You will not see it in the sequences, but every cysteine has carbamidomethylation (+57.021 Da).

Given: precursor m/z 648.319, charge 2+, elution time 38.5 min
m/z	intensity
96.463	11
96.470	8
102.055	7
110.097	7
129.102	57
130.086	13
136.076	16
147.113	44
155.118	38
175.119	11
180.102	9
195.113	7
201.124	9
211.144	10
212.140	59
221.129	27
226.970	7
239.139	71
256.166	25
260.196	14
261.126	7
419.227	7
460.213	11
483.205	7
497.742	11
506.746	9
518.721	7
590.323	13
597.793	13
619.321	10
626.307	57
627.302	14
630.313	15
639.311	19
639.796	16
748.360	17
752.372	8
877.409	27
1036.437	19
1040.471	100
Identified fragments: y1+ (147.113) | y2+ (260.196) | y5+ (619.321) | y6+ (748.360) | y7+ (877.409) | y8+ (1040.471) | b2+ (256.166) | b3+ (419.227) | b7++ (483.205) | b8+ (1036.437) | b8++ (518.721) | y1-H2O+ (129.102) | y1-NH3+ (130.086) | b2-NH3+ (239.139) | prec-H2O++ (639.311) | prec-NH3++ (639.796) | immonium E (102.055) | immonium Y (136.076)
Peptide call: (+26.02)-TKYEECQAIK (more likely than not, 80%)
Precursor neutral mass: 1294.623 Da

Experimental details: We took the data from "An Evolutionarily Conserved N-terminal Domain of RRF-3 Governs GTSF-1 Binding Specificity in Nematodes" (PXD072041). The study's record names Caenorhabditis briggsae and Pristionchus pacificus. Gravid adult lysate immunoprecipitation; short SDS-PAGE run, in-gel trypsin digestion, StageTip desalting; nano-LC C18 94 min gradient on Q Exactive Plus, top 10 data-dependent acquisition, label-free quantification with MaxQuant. Sample conditions: material: whole animals (gravid adults); genotype: wild type; treatment: IgG control (rabbit IgG); time: adult; extract: immunoprecipitation. Enzymatic digestion was performed using trypsin. Fragmentation by HCD; spectra measured on Q Exactive Plus.